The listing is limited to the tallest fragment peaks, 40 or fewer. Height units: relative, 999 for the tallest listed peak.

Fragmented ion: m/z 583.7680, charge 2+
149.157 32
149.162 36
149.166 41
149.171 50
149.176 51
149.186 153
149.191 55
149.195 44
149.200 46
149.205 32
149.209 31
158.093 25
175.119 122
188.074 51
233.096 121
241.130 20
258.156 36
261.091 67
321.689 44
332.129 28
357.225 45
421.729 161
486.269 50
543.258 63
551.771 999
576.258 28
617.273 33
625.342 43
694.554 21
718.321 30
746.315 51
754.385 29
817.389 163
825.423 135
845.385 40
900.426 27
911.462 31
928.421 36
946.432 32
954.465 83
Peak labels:
y1-NH3 158.093
y1 175.119
a2 233.096
y2-CH4SO 258.156
b2 261.091
b3 332.129
y3-CH4SO 357.225
y4-CH4SO 486.269
p-CH4SO++ 551.771
b5 617.273
a6 718.321
b6 746.315
a7 817.389
b7 845.385
b8-CH4SO 928.421
Candidates:
* MEAEREVM(ox)R 0.85
Modifications: oxidation on M8
Precursor mass error: -0.5 ppm
Intensity explained: 58%
Backbone bonds with an ion: 6 of 8
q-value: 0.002
Source protein: Complexin-1 (Cplx1, P63040)
Protein positions: 55-63
Measured neutral mass: 1165.521 Da
Residues whose order the peaks leave open: M1-E2, E4-R5

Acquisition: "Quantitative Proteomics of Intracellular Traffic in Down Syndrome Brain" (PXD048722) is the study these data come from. In terms of species, the sample is from Mus musculus. The study asks whether chronic fluoxetine treatment in young adulthood changes the synaptic proteome of the cerebral cortex in the Ts65Dn Down syndrome mouse model compared with euploid littermates. Male trisomic and euploid mice received fluoxetine or water from 28 to 88 days of age (4 per group), and synaptic fractions were compared by multiplexed quantitative proteomics. Recorded for this sample: strain: Ts65Dn x B6C3F1 offspring; material: cerebral cortex synaptic fraction; extract: Triton-insoluble synaptic fraction. The proteins were cleaved with trypsin. Instrument used: Orbitrap Fusion.